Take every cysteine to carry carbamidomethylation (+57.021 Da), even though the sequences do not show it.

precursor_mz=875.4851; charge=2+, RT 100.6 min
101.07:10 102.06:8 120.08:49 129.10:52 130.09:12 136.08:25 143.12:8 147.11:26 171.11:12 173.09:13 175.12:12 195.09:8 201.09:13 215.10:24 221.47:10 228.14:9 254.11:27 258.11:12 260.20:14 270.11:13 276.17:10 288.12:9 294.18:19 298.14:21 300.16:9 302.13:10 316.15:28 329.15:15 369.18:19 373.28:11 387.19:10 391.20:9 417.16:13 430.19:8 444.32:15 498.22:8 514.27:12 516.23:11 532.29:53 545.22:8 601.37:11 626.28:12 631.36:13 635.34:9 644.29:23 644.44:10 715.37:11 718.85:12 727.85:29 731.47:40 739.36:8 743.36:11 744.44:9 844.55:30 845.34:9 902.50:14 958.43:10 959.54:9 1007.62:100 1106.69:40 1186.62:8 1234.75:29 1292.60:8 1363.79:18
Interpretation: VDTAEQVYISSLALLK (prob. 99%)
Precursor error: -0.2 ppm
Backbone bonds with an ion: 13 of 15
Organism: Homo sapiens
Residues the ladder does not order: V1-D2, S11-L12
Ions assigned: 101.07 imm Q | 102.06 imm E | 129.10 y1-H2O | 130.09 y1-NH3 | 136.08 imm Y | 147.11 y1 | 173.09 internal TA | 201.09 internal AE | 215.10 b2 | 228.14 internal QV | 258.11 internal EQ | 260.20 y2 | 270.11 internal DTA-H2O | 288.12 internal DTA | 298.14 b3-H2O | 302.13 internal TAE | 316.15 b3 | 329.15 internal AEQ | 369.18 b4-H2O | 373.28 y3 | 387.19 b4 | 391.20 internal QVY | 417.16 internal DTAE | 430.19 internal TAEQ | 444.32 y4 | 498.22 b5-H2O | 516.23 b5 | 626.28 b6-H2O | 644.29 b6 | 644.44 y6 | 731.47 y7 | 743.36 b7 | 844.55 y8 | 1007.62 y9 | 1106.69 y10 | 1234.75 y11 | 1363.79 y12

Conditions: The sample under study is from Homo sapiens. Sample conditions: material: bladder tissue; method: LC-MS/MS, Q Exactive HF. Peptides were fragmented with HCD.